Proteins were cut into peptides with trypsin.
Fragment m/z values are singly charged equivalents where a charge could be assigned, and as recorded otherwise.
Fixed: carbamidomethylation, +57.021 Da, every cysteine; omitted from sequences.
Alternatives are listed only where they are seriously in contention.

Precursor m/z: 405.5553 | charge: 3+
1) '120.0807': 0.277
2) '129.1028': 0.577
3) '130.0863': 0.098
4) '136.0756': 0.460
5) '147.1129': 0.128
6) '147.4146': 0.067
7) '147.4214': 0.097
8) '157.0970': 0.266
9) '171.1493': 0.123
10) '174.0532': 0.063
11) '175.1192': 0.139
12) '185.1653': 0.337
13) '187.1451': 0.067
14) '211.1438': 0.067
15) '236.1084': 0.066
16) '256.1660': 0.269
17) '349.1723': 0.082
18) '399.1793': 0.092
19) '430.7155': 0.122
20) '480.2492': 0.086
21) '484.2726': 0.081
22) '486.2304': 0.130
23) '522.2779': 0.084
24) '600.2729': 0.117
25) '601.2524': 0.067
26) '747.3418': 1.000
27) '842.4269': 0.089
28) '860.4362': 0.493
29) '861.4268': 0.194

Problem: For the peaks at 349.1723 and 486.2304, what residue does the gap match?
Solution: For a gap of 137.0581, the match is histidine (H), with residue mass 137.0589.

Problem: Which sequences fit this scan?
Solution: VGVVIFNHSDK
Match confidence: 99%

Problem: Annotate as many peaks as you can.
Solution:
120.0807	immonium F
129.1028	a_2
130.0863	y_1-NH3
147.1129	y_1
157.0970	b_2
256.1660	b_3
349.1723	y_3
399.1793	int FNH
430.7155	y_7^2+
480.2492	y_8^2+
486.2304	y_4
600.2729	y_5
747.3418	y_6